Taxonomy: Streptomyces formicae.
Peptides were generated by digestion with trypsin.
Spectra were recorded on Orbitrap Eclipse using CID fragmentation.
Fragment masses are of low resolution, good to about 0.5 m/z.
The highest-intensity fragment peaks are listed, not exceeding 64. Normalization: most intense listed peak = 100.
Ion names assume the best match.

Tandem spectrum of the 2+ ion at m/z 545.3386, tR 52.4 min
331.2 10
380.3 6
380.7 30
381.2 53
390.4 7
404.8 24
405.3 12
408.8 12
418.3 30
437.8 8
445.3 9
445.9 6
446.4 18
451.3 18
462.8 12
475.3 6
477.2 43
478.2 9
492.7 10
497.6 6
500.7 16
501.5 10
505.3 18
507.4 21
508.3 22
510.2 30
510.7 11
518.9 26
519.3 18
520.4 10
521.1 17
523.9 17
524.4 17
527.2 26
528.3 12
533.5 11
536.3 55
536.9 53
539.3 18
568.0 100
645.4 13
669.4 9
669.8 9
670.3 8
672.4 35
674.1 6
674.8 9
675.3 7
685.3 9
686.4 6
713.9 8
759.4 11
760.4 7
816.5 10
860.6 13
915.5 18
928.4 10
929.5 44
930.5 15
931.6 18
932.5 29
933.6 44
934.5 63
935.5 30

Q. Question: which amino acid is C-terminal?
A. It is arginine (R).

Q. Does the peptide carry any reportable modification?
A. Yes. On the peptide: a TMTpro tag on the N-terminus.

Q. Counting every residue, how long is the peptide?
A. 8 residues.

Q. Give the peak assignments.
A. 331.2 y3 +GVR; 445.3 y4 +N; 672.4 y7 +GVA; 418.3 b1 +(tmtpro)-I; 475.3 b2 +G; 645.4 b4 +VA; 759.4 b5 +N; 816.5 b6 +G; 915.5 b7 +V; 390.4 a1; 536.3 parent-H2O²⁺; 760.4 b5 iso1

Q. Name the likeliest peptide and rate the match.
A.
1. (tmtpro)-IGVANGVR, 99%

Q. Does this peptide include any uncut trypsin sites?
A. Zero missed sites.

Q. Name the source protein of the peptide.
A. DUF676 domain-containing protein (KY5_3666, A0A291QB45), residues 252 to 259.

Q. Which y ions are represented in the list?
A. y3, y4 and y7.

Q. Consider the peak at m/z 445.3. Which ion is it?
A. m/z 445.3, ion y4, the last 4 residues (NGVR), charge 1+.